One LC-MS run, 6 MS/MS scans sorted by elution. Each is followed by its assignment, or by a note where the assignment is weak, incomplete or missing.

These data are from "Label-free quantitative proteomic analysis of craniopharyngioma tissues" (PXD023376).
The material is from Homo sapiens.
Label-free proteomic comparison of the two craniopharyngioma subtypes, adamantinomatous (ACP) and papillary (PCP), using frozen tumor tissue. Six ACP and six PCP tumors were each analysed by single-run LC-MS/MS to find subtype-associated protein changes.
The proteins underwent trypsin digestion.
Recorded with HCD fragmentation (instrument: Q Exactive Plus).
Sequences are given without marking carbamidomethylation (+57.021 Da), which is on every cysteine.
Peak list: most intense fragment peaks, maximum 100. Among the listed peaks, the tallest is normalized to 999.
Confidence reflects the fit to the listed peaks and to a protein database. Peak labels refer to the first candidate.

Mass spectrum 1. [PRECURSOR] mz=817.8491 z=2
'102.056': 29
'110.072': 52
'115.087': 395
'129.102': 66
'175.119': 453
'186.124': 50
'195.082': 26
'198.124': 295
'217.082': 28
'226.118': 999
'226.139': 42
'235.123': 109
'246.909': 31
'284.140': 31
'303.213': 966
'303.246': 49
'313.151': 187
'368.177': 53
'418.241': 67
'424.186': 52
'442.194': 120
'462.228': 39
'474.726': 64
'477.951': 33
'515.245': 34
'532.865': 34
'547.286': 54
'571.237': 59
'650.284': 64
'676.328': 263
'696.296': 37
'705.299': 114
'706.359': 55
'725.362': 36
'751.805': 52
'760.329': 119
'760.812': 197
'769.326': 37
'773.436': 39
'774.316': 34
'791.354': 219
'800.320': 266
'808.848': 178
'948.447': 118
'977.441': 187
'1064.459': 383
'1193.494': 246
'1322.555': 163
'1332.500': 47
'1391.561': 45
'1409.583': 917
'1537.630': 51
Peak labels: imm(E) at 102.056, y1 at 175.119, a2 at 198.124, SE internal at 217.082, b2 at 226.118, y2 at 303.213, b3 at 313.151, y3 at 418.241, b4-18 at 424.186, b4 at 442.194, y4 at 547.286, b5 at 571.237, y5 at 676.328, y11-18(2+) at 696.296, y11(2+) at 705.299, y12-18(2+) at 760.329, y12-17(2+) at 760.812, y12(2+) at 769.326, y6-17 at 774.316, y6 at 791.354, precursor-18(2+) at 808.848, y7 at 977.441, y8 at 1064.459, y9 at 1193.494, y10 at 1322.555, b11 at 1332.500, y11-18 at 1391.561, y11 at 1409.583, y12 at 1537.630
Suggested sequence: PQSEESWDEEDKR [0.99]
Share of listed intensity explained: 79%
Bonds covered: 12 of 12

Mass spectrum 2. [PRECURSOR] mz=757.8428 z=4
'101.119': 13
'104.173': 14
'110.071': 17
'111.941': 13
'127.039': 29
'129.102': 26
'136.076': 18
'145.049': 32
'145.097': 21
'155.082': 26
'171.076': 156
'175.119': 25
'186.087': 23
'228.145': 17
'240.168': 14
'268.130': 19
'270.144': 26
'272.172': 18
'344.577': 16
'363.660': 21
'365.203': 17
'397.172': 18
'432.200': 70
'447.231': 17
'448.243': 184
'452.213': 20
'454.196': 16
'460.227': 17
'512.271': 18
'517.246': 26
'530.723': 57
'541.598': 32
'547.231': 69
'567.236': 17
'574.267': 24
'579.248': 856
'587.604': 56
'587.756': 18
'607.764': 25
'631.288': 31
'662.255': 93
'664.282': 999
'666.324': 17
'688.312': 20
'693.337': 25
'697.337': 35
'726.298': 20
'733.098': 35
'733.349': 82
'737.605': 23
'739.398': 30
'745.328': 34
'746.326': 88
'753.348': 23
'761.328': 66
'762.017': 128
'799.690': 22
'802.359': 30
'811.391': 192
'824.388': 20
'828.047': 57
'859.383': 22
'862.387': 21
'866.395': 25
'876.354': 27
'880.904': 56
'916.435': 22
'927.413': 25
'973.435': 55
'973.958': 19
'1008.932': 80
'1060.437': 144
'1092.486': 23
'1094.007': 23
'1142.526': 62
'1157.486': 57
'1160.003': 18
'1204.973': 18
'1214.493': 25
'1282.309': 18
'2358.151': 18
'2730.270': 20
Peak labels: none made
Suggested sequence: unknown

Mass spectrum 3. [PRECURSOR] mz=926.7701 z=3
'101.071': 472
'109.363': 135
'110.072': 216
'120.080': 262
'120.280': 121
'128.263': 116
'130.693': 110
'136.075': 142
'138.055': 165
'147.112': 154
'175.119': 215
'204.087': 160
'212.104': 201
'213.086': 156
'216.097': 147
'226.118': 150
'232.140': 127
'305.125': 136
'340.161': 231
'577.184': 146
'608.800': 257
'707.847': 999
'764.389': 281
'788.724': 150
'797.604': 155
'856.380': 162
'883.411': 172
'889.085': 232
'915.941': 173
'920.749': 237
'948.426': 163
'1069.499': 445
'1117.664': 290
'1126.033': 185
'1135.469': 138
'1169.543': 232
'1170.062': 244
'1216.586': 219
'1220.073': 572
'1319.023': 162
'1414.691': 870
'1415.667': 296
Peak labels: imm(Q) at 101.071, imm(F) at 120.080, y1 at 147.112, b2 at 212.104, PQ internal at 226.118, b3 at 340.161, y10(2+) at 608.800, y12(2+) at 707.847, y13(2+) at 764.389, y16(2+) at 915.941, b8 at 948.426, y18(2+) at 1069.499, y19(2+) at 1126.033, y20(2+) at 1169.543, y10 at 1216.586, y21(2+) at 1220.073, y12 at 1414.691
Suggested sequence: NPQTSLCFSESIPTPSNREETQQK [0.90]
Share of listed intensity explained: 58%
Bonds covered: 10 of 23

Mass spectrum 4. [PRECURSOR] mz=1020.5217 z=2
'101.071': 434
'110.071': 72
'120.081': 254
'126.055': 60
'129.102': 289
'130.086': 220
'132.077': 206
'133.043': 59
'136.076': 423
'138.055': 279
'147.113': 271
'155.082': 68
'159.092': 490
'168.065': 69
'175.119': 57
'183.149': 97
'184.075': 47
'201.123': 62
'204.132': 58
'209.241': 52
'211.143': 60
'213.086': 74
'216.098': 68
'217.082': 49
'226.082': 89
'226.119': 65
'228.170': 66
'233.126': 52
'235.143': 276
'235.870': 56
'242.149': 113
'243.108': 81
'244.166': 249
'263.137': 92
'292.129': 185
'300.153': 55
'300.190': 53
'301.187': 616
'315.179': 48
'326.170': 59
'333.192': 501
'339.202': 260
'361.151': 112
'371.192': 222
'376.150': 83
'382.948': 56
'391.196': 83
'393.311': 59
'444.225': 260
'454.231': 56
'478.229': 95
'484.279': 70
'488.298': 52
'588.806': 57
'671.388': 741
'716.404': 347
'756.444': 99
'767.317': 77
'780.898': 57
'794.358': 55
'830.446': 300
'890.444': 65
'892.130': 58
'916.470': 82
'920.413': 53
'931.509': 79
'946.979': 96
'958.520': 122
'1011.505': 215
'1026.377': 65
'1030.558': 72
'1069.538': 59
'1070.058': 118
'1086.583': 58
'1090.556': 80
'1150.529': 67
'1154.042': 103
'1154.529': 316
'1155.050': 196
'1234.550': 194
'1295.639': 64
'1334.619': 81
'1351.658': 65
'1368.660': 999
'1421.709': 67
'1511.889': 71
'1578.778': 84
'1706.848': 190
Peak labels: imm(Q) at 101.071, imm(F) at 120.081, y1-18 at 129.102, y1-17 at 130.086, imm(Y) at 136.076, y1 at 147.113, imm(W) at 159.092, PL-28 internal at 183.149, PL internal at 211.143, DP internal at 213.086, LQ internal at 242.149, LGE internal at 300.153, y2-18 at 315.179, DPL internal at 326.170, y2 at 333.192, PLQ internal at 339.202, YDP internal at 376.150, y3-17 at 444.225, DPLQ internal at 454.231, y5 at 671.388, b6 at 716.404, b13-18(2+) at 780.898, b7 at 830.446, b15(2+) at 946.979, precursor-17(2+) at 1011.505, b9 at 1090.556, b11-17 at 1351.658, b11 at 1368.660, b13 at 1578.778, b14 at 1706.848
Suggested sequence: RLGELFNPYYDPLQWK with an M+1 precursor [0.90]
Share of listed intensity explained: 54%
Bonds covered: 7 of 15

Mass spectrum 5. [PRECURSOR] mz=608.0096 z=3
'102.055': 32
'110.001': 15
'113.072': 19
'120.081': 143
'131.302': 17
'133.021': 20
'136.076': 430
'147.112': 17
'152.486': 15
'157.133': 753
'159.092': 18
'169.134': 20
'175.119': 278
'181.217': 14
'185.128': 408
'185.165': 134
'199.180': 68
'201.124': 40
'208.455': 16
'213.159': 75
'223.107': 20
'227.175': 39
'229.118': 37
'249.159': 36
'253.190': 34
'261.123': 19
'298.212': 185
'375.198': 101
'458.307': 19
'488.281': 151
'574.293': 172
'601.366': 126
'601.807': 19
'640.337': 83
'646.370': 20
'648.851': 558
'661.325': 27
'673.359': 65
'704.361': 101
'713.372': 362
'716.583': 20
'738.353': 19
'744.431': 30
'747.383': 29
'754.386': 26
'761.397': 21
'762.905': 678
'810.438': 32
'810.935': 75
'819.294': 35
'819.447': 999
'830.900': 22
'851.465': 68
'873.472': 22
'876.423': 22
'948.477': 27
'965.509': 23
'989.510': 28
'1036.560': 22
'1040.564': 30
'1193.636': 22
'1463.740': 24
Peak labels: imm(E) at 102.055, imm(Y) at 136.076, a2 at 157.133, y1 at 175.119, b2 at 185.128, LV-28 internal at 185.165, LL-28 internal at 199.180, LV internal at 213.159, LL internal at 227.175, b3 at 298.212, y3 at 375.198, y4 at 488.281, y5 at 601.366, y12-18(2+) at 704.361, y12(2+) at 713.372, b7 at 744.431, y13-17(2+) at 754.386, y13(2+) at 762.905, y14-18(2+) at 810.438, y14-17(2+) at 810.935, y14(2+) at 819.447, y7 at 851.465, y8-17 at 948.477, y8 at 965.509
Suggested sequence: ALLVEPVINSYLLAER and a sodium ion in place of a proton (+21.982 Da), position not fixed by the fragments [0.90]

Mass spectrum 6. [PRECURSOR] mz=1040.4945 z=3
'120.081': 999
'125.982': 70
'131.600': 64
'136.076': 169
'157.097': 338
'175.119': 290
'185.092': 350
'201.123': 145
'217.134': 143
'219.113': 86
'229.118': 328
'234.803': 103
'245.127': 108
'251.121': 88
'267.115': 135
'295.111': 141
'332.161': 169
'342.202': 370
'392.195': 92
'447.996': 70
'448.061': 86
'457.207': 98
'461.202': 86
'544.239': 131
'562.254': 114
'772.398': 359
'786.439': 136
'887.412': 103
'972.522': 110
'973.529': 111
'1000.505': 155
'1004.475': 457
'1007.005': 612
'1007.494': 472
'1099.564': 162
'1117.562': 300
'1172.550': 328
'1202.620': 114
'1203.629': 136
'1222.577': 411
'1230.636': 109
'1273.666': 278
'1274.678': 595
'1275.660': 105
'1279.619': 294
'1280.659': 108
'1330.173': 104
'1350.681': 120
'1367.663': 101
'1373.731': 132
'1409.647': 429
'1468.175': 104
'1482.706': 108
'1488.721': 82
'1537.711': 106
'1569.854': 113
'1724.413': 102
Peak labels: imm(F) at 120.081, imm(Y) at 136.076, a2 at 157.097, y1 at 175.119, b2 at 185.092, SI internal at 201.123, LD internal at 229.118, y2-17 at 245.127, b3 at 332.161, y3-17 at 392.195, b4 at 461.202, b5-18 at 544.239, b5 at 562.254, y6 at 772.398, y7 at 887.412, y8 at 1000.505, y17(2+) at 1007.494, y9 at 1099.564, y20(2+) at 1172.550, y10 at 1230.636, y22(2+) at 1279.619, y11 at 1367.663, y25(2+) at 1468.175, y12 at 1482.706
Suggested sequence: SPFETITDNTPFTSVN[Deamidated]HMVLDSIYFSR [0.90] / SPFETITDN[Deamidated]TPFTSVNHMVLDSIYFSR [0.05]
Too few site-determining ions to place the modification firmly.
Share of listed intensity explained: 48%
Bonds covered: 14 of 26